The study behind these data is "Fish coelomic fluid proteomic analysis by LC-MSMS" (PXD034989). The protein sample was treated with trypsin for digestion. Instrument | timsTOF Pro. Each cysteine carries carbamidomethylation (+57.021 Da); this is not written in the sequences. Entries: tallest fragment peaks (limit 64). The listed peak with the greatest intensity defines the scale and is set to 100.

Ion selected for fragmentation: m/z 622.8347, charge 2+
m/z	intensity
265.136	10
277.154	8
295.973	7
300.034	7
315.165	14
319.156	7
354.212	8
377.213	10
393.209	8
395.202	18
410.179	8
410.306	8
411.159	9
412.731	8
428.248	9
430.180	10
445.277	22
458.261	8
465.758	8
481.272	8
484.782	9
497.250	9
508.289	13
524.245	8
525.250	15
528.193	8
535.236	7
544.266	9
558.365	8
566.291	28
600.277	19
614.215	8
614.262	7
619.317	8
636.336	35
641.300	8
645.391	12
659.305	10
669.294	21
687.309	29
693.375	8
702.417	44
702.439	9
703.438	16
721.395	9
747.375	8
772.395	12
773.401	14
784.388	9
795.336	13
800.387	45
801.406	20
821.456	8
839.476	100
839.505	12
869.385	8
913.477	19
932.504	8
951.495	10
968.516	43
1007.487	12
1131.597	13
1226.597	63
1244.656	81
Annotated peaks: {"b2": 277.154, "y3-NH3": 315.165, "int HGSI": 395.202, "int EHGS": 411.159, "y4-NH3": 428.248, "y4": 445.277, "b4-H2O": 525.250, "y5": 558.365, "y10^2+": 566.291, "b5": 600.277, "y6": 645.391, "b6-H2O": 669.294, "b6": 687.309, "y7": 702.417, "a7": 772.395, "b7": 800.387, "y8-H2O": 821.456, "y8": 839.476, "b8": 913.477, "y9-NH3": 951.495, "y9": 968.516, "prec": 1244.656}
Possible sequences:
1) IYEHGSIIQGK [99%]
Elemental formula: C56H89N15O17; Monoisotopic mass: 1243.6561 Da; Error: -1.0 ppm; Explained intensity: 55%; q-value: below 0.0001; Precursor neutral mass: 1243.655 Da; Stretches of unproven order: Q9-K11